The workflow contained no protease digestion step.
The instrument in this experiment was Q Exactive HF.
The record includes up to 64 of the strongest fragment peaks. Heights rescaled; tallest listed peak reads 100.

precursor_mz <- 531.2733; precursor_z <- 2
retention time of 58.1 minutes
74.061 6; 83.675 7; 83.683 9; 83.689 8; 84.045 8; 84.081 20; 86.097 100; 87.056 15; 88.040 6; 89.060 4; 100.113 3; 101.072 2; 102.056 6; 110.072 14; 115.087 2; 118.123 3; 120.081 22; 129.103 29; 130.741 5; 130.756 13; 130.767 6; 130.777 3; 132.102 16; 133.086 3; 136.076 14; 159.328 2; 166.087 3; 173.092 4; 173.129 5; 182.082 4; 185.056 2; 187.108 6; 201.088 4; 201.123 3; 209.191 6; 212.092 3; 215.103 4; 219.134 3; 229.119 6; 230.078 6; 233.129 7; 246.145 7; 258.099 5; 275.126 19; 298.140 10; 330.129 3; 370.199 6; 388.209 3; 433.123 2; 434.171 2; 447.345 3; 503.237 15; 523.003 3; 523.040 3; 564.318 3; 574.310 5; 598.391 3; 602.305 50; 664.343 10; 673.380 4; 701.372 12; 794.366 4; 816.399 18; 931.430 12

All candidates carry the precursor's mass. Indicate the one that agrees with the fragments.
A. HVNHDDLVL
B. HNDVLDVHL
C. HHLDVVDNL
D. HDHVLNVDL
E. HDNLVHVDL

C
Looking at matched b and y ions, we get 2 for A, 1 for B, 8 for C, 2 for D and 1 for E.

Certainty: very strong
Fragment matches: imm L/I at 86.097, imm N at 87.056, imm D at 88.040, imm H at 110.072, y1 at 132.102, internal DV-CO at 187.108, internal DV at 215.103, y2-NH3 at 229.119, internal DN at 230.078, y2 at 246.145, b2 at 275.126, b3-H2O at 370.199, b3 at 388.209, b4 at 503.237, a5 at 574.310, b5 at 602.305, a6 at 673.380, b6 at 701.372, b7 at 816.399